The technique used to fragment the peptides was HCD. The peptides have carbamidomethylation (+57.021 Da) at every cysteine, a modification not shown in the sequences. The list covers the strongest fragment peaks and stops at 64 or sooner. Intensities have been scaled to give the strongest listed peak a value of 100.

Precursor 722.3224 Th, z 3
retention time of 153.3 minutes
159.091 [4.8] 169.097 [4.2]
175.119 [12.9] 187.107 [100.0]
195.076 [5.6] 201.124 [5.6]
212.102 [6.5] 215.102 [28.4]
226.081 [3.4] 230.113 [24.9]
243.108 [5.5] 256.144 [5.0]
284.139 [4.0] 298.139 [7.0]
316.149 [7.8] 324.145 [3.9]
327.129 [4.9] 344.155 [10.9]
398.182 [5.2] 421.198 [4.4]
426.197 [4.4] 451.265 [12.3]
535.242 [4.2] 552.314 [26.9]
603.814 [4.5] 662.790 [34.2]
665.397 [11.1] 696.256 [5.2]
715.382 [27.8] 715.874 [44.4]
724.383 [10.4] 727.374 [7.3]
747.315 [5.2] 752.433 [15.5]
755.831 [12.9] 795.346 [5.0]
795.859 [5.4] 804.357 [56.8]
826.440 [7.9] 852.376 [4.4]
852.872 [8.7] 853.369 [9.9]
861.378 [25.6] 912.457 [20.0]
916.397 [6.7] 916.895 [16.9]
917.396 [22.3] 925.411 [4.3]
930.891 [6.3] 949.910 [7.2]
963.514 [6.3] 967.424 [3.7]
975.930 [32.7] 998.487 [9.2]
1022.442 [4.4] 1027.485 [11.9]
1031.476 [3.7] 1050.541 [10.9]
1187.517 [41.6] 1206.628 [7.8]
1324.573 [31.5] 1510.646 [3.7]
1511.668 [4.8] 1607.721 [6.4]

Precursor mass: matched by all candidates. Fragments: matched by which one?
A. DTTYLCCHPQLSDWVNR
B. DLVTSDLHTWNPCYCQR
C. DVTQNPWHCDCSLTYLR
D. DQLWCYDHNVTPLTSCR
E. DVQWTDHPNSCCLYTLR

Select C (DVTQNPWHCDCSLTYLR).

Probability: 99%
Fragment annotation: 159.091 W immonium; 175.119 y1; 187.107 a2; 201.124 int. VT; 212.102 int. NP; 215.102 b2; 230.113 int. TQ; 243.108 int. QN; 256.144 int. PW-CO; 284.139 int. PW; 298.139 b3-H2O; 316.149 b3; 324.145 int. WH; 344.155 int. TQN; 398.182 int. NPW; 421.198 int. PWH; 426.197 b4-H2O; 451.265 y3; 535.242 int. NPWH; 552.314 y4; 662.790 y10 2+; 665.397 y5; 696.256 int. PWHCD; 747.315 y11-NH3 2+; 752.433 y6; 755.831 y11 2+; 795.346 y12-H2O 2+; 804.357 y12 2+; 852.376 y13-H2O 2+; 852.872 y13-NH3 2+; 853.369 y13-NH3 2+ 13C; 861.378 y13 2+; 912.457 y7; 916.397 y14-H2O 2+; 916.895 y14-NH3 2+; 917.396 y14-NH3 2+ 13C; 925.411 y14 2+; 967.424 y15-NH3 2+; 975.930 y15 2+; 1027.485 y8; 1187.517 y9; 1324.573 y10; 1510.646 y11